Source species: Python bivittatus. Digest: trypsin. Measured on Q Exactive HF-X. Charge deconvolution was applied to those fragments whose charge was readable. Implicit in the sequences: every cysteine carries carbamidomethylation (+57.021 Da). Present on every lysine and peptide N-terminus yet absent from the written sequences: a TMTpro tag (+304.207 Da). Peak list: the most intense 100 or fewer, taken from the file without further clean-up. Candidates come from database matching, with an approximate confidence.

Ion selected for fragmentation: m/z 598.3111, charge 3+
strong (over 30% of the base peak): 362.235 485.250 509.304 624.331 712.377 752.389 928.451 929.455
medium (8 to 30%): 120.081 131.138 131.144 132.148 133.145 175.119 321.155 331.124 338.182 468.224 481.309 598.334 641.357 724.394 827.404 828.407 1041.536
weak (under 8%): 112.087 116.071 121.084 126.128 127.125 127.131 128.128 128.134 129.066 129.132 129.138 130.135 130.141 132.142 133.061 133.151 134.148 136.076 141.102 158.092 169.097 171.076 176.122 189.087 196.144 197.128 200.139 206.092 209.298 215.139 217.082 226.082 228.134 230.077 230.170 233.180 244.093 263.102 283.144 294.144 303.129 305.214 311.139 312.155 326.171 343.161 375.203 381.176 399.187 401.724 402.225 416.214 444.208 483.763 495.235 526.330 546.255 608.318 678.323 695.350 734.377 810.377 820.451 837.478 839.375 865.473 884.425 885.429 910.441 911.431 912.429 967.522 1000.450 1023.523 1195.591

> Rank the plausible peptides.
GFDQITDNIFYR
Reliability: near certain
Runners-up: none found

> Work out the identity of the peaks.
175.12 = y1+, 338.18 = y2+, 485.25 = y3+, 712.38 = y5+, 827.40 = y6+, 928.45 = y7+, 1041.54 = y8+, 362.24 = b1+, 509.30 = b2+, 624.33 = b3+, 752.39 = b4+, 865.47 = b5+, 1195.59 = b8+, 158.09 = y1-NH3+, 321.16 = y2-NH3+, 468.22 = y3-NH3+, 695.35 = y5-NH3+, 810.38 = y6-NH3+, 910.44 = y7-H2O+, 911.43 = y7-NH3+, 1023.52 = y8-H2O+, 734.38 = b4-H2O+, 481.31 = a2+, 724.39 = a4+, 837.48 = a5+, 189.09 = internal TD-CO, 197.13 = internal IT-H2O, 200.14 = internal NI-CO, 215.14 = internal IT, 217.08 = internal TD, 228.13 = internal NI, 230.08 = internal DN, 244.09 = internal DQ, 263.10 = internal FD, 283.14 = internal FY-CO, 311.14 = internal FY, 331.12 = internal TDN, 343.16 = internal DNI, 375.20 = internal NIF, 444.21 = internal ITDN, 112.09 = immonium R-NH3, 120.08 = immonium F, 136.08 = immonium Y, 305.21 = whole tag, 126.13 = reporter ion, 127.13 = reporter ion, 127.13 = reporter ion, 128.13 = reporter ion, 128.13 = reporter ion, 129.13 = reporter ion, 129.14 = reporter ion, 130.14 = reporter ion, 130.14 = reporter ion, 131.14 = reporter ion, 131.14 = reporter ion, 132.14 = reporter ion, 132.15 = reporter ion, 133.15 = reporter ion, 133.15 = reporter ion, 134.15 = reporter ion, 121.08 = immonium F 13C, 176.12 = y1+ 13C

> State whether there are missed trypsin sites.
The peptide contains none.

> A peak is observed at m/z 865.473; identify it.
Assignment for m/z 865.473: b5+, i.e. the first 5 residues (GFDQI), charge 1+.

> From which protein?
Complex III subunit 9 (LOC103059758, A0A9F2WAN4), residues 32 to 43.

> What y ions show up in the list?
y1, y2, y3, y5, y6, y7 and y8.